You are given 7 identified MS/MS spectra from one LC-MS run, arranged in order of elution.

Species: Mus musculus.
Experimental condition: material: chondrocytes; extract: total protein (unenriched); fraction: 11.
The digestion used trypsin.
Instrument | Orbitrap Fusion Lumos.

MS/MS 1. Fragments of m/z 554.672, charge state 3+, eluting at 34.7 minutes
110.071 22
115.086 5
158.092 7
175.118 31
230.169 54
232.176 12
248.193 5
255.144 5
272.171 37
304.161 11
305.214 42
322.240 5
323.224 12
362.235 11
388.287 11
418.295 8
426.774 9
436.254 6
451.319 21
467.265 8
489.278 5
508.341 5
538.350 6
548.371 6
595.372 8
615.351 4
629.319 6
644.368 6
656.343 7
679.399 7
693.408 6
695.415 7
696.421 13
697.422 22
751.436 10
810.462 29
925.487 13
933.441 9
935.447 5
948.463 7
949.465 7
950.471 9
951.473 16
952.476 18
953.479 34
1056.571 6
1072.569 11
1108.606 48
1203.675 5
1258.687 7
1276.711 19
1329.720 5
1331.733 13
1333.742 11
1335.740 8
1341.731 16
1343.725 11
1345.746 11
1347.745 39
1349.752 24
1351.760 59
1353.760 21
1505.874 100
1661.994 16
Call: [TMTpro]-K[TMTpro]N[Deamidated]GGTGSK[TMTpro]
Confidence: probable, 90%
Close rivals: n/a
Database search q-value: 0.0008
Protein's organism: Mus musculus
Matched peaks: 305.214 cleaved tag; 426.774 b(2)++; 451.319 y(1)+; 538.350 y(2)+; 595.372 y(3)+; 679.399 y(4)-NH3+; 696.421 y(4)+; 810.462 y(6)+; 925.487 y(7)+; 1661.994 p+

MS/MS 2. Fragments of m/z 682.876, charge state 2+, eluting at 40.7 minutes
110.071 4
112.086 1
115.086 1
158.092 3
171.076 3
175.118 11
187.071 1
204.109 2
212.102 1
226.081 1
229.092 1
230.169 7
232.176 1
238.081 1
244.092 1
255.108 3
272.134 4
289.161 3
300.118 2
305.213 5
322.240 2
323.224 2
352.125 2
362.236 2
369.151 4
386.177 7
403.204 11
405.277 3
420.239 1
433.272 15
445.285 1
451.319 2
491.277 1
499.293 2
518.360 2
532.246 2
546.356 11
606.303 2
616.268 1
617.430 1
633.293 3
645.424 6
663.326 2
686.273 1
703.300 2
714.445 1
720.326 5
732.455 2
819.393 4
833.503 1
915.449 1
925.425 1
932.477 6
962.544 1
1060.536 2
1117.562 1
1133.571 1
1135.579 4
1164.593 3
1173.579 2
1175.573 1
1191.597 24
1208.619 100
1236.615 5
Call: [TMTpro]-QLVSTENNR
Confidence: secure, 99%
Close rivals: n/a
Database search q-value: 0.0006
Protein's organism: Mus musculus
Matched peaks: 112.086 imm(R-NH3); 158.092 y(1)-NH3+; 175.118 y(1)+; 272.134 y(2)-NH3+; 289.161 y(2)+; 305.213 cleaved tag; 386.177 y(3)-NH3+; 403.204 y(3)+; 405.277 a(1)+; 433.272 b(1)+; 518.360 a(2)+; 532.246 y(4)+; 546.356 b(2)+; 616.268 y(5)-NH3+; 617.430 a(3)+; 633.293 y(5)+; 645.424 b(3)+; 703.300 y(6)-NH3+; 714.445 b(4)-H2O+; 720.326 y(6)+; 732.455 b(4)+; 819.393 y(7)+; 833.503 b(5)+; 915.449 y(8)-NH3+; 932.477 y(8)+; 962.544 b(6)+

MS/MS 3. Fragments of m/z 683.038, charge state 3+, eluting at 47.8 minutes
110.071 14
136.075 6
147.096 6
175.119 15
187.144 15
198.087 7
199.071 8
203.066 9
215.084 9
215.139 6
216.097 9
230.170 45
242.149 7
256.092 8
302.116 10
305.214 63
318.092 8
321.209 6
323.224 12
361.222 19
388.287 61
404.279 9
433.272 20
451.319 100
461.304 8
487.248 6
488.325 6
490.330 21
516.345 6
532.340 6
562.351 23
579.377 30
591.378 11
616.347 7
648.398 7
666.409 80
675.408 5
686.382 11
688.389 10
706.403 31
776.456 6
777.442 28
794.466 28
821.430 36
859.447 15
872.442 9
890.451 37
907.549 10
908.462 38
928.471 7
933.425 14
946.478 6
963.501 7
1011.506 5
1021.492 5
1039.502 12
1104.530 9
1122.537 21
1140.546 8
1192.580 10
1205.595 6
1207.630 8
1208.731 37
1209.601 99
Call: K[TMTpro]GTDDSMTLQSQK[TMTpro]
Confidence: secure, 98%
Close rivals: n/a
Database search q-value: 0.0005
Matched peaks: 187.144 internal TL-CO; 198.087 internal QS-H2O; 203.066 internal DS; 215.139 internal TL; 216.097 internal QS; 242.149 internal LQ; 305.214 cleaved tag; 318.092 internal DDS; 451.319 y(1)+; 490.330 b(2)+; 562.351 y(2)-NH3+; 579.377 y(2)+; 591.378 b(3)+; 648.398 y(3)-H2O+; 666.409 y(3)+; 688.389 b(4)-H2O+; 706.403 b(4)+; 776.456 y(4)-H2O+; 777.442 y(4)-NH3+; 794.466 y(4)+; 821.430 b(5)+; 890.451 b(6)-H2O+; 907.549 y(5)+; 908.462 b(6)+; 1011.506 a(7)+; 1021.492 b(7)-H2O+; 1039.502 b(7)+; 1122.537 b(8)-H2O+; 1140.546 b(8)+

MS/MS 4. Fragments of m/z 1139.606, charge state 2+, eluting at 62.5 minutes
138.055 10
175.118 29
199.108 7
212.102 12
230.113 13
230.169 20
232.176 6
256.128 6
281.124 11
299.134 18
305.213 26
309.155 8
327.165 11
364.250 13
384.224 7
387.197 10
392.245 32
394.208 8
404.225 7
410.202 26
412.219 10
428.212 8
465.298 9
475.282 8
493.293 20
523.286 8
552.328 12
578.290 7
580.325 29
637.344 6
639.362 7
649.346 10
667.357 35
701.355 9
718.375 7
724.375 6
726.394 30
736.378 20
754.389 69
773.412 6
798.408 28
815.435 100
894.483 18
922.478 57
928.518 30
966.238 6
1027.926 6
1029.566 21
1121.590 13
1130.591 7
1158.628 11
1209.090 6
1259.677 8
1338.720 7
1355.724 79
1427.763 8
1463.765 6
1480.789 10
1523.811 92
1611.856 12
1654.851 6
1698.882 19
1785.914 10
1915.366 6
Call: [TMTpro]-STSSSPAPTQTLPNSITQR as its M+1 isotope
Confidence: secure, 99%
Close rivals: n/a
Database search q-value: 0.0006
Protein's organism: Mus musculus
Matched peaks: 175.118 y(1)+; 199.108 internal PT; 212.102 internal PN; 230.113 internal TQ; 256.128 internal SPA; 281.124 internal PNS-H2O; 299.134 internal PNS; 305.213 cleaved tag; 309.155 internal PTQ-H2O; 327.165 internal PTQ; 364.250 a(1)+; 387.197 y(3)-NH3+; 392.245 b(1)+; 404.225 y(3)+; 412.219 internal LPNS; 428.212 internal PTQT; 465.298 a(2)+; 475.282 b(2)-H2O+; 493.293 b(2)+; 552.328 a(3)+; 580.325 b(3)+; 639.362 a(4)+; 649.346 b(4)-H2O+; 667.357 b(4)+; 701.355 y(6)-NH3+; 718.375 y(6)+; 726.394 a(5)+; 736.378 b(5)-H2O+; 754.389 b(5)+; 798.408 y(7)-NH3+; 815.435 y(7)+; 894.483 a(7)+; 922.478 b(7)+; 928.518 y(8)+; 1029.566 y(9)+; 1130.591 p-NH3++; 1355.724 y(12)+; 1523.811 y(14)+

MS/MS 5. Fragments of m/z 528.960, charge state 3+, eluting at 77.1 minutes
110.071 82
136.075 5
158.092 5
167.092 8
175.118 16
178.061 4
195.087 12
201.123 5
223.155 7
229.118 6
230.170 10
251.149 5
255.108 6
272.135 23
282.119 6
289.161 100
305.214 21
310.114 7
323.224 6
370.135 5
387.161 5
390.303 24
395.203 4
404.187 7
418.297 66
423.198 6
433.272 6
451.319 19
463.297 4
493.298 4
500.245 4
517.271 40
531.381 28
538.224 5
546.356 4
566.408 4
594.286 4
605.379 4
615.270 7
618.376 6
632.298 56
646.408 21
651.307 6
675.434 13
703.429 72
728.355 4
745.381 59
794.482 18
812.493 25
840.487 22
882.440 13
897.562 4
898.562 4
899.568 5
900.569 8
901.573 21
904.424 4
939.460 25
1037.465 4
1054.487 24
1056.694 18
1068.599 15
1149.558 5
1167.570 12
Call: [TMTpro]-IIN[Deamidated]GHLDLDNR
Confidence: secure, 99%
Close rivals: n/a
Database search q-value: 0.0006
Protein's organism: Mus musculus
Matched peaks: 110.071 imm(H); 158.092 y(1)-NH3+; 167.092 internal GH-CO; 175.118 y(1)+; 195.087 internal GH; 201.123 internal IN[Deamidated]-CO; 223.155 internal HL-CO; 229.118 internal IN[Deamidated]; 251.149 internal HL; 272.135 y(2)-NH3+; 289.161 y(2)+; 305.214 cleaved tag; 310.114 internal N[Deamidated]GH; 387.161 y(3)-NH3+; 390.303 a(1)+; 404.187 y(3)+; 418.297 b(1)+; 423.198 internal IN[Deamidated]GH; 500.245 y(4)-NH3+; 517.271 y(4)+; 531.381 b(2)+; 615.270 y(5)-NH3+; 632.298 y(5)+; 646.408 b(3)+; 675.434 a(4)+; 703.429 b(4)+; 728.355 y(6)-NH3+; 745.381 y(6)+; 812.493 a(5)+; 840.487 b(5)+; 882.440 y(7)+; 939.460 y(8)+; 1037.465 y(9)-NH3+; 1054.487 y(9)+; 1068.599 b(7)+; 1149.558 y(10)-H2O+; 1167.570 y(10)+

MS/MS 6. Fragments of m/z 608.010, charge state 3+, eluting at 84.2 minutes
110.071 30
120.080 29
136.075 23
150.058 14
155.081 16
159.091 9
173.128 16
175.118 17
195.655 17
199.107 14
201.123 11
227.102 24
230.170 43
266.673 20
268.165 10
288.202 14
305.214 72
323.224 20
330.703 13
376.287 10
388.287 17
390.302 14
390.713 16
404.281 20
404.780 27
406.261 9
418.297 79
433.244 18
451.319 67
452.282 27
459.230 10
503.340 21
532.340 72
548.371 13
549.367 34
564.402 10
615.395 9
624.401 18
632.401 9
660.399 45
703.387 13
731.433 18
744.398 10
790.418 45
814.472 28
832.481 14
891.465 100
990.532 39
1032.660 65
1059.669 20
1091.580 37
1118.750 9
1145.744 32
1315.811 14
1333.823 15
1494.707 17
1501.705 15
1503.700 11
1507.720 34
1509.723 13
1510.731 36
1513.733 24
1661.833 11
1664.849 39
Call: [TMTpro]-LNQATVTSNRPGLF
Confidence: secure, 99%
Close rivals: n/a
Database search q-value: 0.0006
Matched peaks: 120.080 imm(F); 268.165 internal PGL; 305.214 cleaved tag; 390.302 a(1)+; 418.297 b(1)+; 433.244 y(4)+; 459.230 internal TSNR; 532.340 b(2)+; 632.401 a(3)+; 660.399 b(3)+; 703.387 y(6)+; 731.433 b(4)+; 790.418 y(7)+; 814.472 b(5)-H2O+; 832.481 b(5)+; 891.465 y(8)+; 990.532 y(9)+; 1091.580 y(10)+

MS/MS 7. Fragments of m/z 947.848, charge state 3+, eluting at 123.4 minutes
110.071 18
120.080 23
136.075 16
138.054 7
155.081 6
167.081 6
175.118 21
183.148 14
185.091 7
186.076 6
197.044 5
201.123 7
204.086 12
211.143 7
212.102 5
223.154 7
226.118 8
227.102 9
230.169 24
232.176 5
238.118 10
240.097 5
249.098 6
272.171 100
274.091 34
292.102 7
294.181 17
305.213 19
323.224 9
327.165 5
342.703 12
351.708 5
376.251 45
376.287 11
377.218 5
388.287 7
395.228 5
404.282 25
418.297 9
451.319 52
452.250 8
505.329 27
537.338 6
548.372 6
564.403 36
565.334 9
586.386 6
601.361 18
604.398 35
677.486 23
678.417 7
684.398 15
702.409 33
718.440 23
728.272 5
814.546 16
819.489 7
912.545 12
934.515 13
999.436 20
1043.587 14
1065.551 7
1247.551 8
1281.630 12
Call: [TMTpro]-VTVNTN[Deamidated]MTDLNDYLQHILK[TMTpro]
Confidence: secure, 99%
Close rivals: n/a
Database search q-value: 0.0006
Protein's organism: Mus musculus
Matched peaks: 110.071 imm(H); 136.075 imm(Y); 305.213 cleaved tag; 376.287 a(1)+; 404.282 b(1)+; 451.319 y(1)+; 505.329 b(2)+; 564.403 y(2)+; 586.386 b(3)-H2O+; 601.361 y(7)-NH3++; 604.398 b(3)+; 677.486 y(3)+; 718.440 b(4)+; 814.546 y(4)+; 819.489 b(5)+; 934.515 b(6)+; 1065.551 b(7)+; 1281.630 b(9)+